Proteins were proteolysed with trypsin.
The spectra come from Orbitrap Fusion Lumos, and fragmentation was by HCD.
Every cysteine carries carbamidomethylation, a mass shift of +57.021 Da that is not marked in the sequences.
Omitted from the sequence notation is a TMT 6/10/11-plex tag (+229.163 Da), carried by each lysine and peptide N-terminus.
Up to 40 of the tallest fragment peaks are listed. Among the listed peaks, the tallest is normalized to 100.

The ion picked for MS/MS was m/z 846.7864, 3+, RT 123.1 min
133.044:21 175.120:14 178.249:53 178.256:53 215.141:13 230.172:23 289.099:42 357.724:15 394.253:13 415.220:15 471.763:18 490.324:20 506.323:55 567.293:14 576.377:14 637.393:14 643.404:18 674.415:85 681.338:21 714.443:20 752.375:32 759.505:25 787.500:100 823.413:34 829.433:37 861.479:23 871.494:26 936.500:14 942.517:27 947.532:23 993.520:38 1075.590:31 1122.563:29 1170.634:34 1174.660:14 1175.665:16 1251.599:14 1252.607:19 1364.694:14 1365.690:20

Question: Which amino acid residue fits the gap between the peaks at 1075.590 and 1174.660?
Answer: The separation is 99.070, consistent with valine (V) at residue mass 99.068.

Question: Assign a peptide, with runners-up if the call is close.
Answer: LYPAICQVLEEGIAANGTSFR
Estimated probability: 99%

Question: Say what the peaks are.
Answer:
imm. C(cam) 133.044
y1 175.120
tag ion 230.172
CQ internal 289.099
b2 506.323
y5 567.293
b4 674.415
y6 681.338
y7 752.375
a5 759.505
b5 787.500
y8 823.413
y9 936.500
b6 947.532
y10 993.520
b7 1075.590
y11 1122.563
b8 1174.660
b8+i 1175.665
y12 1251.599
y12+i 1252.607
y13 1364.694
y13+i 1365.690
Apparently also in the isolation window: STGPEQIVEIANTVSFFGGK (3+), giving y3 490.324, y4 637.393, b6 829.433, y6 871.494, b7 942.517, b9 1170.634